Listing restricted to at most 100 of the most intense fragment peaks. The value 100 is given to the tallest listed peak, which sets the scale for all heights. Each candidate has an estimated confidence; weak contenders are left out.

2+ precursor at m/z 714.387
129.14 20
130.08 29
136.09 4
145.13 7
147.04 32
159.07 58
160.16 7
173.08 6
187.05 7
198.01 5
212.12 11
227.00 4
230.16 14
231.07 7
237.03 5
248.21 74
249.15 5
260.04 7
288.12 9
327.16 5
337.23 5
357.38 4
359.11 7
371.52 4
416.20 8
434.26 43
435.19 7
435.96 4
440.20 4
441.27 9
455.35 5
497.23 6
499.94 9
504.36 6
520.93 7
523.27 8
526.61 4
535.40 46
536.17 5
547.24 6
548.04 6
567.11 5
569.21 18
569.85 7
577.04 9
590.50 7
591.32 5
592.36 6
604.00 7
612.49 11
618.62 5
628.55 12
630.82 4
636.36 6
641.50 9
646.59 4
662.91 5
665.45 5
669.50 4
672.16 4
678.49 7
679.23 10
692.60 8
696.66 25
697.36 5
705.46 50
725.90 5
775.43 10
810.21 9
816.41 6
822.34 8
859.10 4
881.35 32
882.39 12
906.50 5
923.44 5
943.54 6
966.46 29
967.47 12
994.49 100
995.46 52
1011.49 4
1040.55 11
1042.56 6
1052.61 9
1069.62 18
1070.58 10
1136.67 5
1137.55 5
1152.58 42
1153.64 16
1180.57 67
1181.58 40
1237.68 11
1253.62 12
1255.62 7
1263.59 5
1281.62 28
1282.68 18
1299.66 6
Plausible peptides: {"ATGEPRPTAIWTK": "99%"}
Modifications: none; Calculated monoisotopic mass: 1426.7569 Da; Intensity explained: 66%; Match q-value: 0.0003; Protein match: Titin (TTN, Q8WZ42); Protein positions: 33802-33814; Taxon: Homo sapiens; Measured neutral mass: 1426.759 Da
Peak identities: [(994.49, "b10"), (248.21, "y2"), (1180.57, "b11"), (159.07, "Imm-W"), (995.46, "b10 isotope"), (705.46, "parent-H2O++"), (535.40, "y9++"), (434.26, "y3"), (1181.58, "b11 isotope"), (147.04, "y1"), (881.35, "b9"), (966.46, "a10"), (130.08, "y1-NH3"), (1281.62, "b12"), (129.14, "y1-H2O"), (1069.62, "y9"), (1282.68, "b12 isotope"), (230.16, "b3 or y2-H2O"), (1253.62, "a12"), (628.55, "y11++"), (882.39, "b9 isotope"), (212.12, "b3-H2O"), (1237.68, "y11-H2O"), (1070.58, "y9 isotope"), (1052.61, "y9-NH3"), (641.50, "b12++"), (441.27, "b9++"), (416.20, "y3-H2O"), (435.19, "y3 isotope"), (359.11, "b4"), (1255.62, "y11"), (145.13, "a2"), (547.24, "y4"), (173.08, "b2"), (816.41, "y7"), (1263.59, "b12-H2O")]

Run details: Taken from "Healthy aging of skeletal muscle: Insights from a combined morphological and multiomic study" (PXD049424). Organism: Homo sapiens. Sample conditions: material: skeletal muscle biopsy; clinical group: healthy (no neuromuscular disorder); extract: whole tissue protein lysate, tryptic digest. Protease used: trypsin. Data were collected with HCD fragmentation on Orbitrap Fusion Lumos. Low-resolution MS/MS; allow 0.5 m/z on fragment masses.